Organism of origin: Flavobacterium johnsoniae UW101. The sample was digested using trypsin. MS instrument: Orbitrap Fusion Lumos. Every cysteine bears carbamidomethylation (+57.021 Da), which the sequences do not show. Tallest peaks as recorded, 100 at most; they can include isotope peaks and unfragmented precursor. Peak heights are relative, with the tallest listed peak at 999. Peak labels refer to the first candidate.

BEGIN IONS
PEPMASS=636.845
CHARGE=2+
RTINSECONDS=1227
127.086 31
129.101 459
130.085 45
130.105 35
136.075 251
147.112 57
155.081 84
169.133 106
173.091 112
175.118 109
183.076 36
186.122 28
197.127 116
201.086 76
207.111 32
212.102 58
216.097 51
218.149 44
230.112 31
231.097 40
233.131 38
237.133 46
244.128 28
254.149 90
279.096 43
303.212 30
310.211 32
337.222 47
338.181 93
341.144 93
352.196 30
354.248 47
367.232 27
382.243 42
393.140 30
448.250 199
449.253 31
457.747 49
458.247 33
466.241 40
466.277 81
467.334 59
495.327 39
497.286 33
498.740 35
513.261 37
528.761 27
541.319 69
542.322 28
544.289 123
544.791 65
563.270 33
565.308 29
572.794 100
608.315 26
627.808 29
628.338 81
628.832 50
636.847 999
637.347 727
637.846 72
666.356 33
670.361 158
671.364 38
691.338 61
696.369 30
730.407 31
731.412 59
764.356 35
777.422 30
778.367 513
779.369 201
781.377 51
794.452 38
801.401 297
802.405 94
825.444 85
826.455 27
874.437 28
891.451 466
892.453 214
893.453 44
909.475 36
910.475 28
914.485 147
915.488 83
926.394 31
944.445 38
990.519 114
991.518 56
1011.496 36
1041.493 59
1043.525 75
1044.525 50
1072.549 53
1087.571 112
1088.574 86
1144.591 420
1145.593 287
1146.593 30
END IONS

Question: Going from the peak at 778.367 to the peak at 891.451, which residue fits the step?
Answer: For a gap of 113.084, the match is leucine or isoleucine (L/I), with residue mass 113.084.

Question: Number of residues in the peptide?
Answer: Length: 12 residues.

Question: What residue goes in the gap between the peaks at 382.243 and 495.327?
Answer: With a residue mass of 113.084, leucine or isoleucine (L/I) matches the gap of 113.084.

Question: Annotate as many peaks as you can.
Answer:
| m/z | ion |
|---|---|
| 175.118 | y1 |
| 448.250 | y4 |
| 691.338 | y6 |
| 778.367 | y7 |
| 891.451 | y8 |
| 990.519 | y9 |
| 1087.571 | y10 |
| 544.289 | y10++ |
| 1144.591 | y11 |
| 572.794 | y11++ |
| 186.122 | b2 |
| 382.243 | b4 |
| 495.327 | b5 |
| 825.444 | b8 |
| 354.248 | a4 |
| 467.334 | a5 |
| 628.338 | prec-NH3++ |
| 636.847 | prec++ |
| 254.149 | internal GPV |
| 310.211 | internal PVI |
| 367.232 | internal GPVI |
| 449.253 | y4 M+1 |
| 544.791 | y10++ M+1 |
| 637.347 | prec++ M+1 |
| 637.846 | prec++ M+2 |
| 779.369 | y7 M+1 |
| 826.455 | b8 M+1 |
| 892.453 | y8 M+1 |
| 893.453 | y8 M+2 |
| 991.518 | y9 M+1 |
| 1088.574 | y10 M+1 |
| 1145.593 | y11 M+1 |
| 1146.593 | y11 M+2 |

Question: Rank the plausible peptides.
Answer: KGPVISQDATTR
Confidence in the match: almost certain, 99%
Likely also present: GATELMETHKR (2+, m/z 636.82): b3 230.112, y2 303.212, y4 541.319, y5 670.361, y6 801.401, y7 914.485, y8 1043.525